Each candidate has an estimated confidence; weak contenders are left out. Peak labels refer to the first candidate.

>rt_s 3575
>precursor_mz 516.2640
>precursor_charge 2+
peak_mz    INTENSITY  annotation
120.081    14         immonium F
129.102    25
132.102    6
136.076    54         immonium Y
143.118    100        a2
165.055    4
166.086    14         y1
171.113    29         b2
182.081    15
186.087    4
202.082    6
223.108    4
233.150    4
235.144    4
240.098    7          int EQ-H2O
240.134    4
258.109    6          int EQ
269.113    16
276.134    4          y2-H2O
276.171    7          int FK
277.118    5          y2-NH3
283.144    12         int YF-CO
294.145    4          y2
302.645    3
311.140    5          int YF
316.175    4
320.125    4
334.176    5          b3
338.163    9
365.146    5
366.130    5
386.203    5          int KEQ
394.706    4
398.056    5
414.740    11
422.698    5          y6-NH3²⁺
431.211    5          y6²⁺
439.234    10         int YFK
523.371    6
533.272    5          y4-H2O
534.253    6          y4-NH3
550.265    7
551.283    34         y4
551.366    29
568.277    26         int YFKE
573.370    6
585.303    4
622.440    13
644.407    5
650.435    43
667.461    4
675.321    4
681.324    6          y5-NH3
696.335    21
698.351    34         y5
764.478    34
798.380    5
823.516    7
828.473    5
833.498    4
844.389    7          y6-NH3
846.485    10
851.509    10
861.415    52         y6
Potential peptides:
1. AVYFKEQF | firm, 99%
PTMs: none
Elemental formula: C51H70N10O13
Theoretical neutral mass: 1030.5124 Da
Mass error: +1.0 ppm
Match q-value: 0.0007
Organism: Homo sapiens
Probably co-isolated: ARLPLVNSY [z=2] - y1 182.081, y2 269.113, b5 551.366, b6 650.435, b7 764.478, b8 851.509

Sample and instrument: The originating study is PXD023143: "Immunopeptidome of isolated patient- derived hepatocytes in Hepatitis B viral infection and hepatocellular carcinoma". Derived from Homo sapiens. Experimental condition: extract: HLA-I bound peptides (immunoprecipitation). Protease treatment was omitted before the peptides were measured. Data were collected with HCD fragmentation on Orbitrap Fusion Lumos.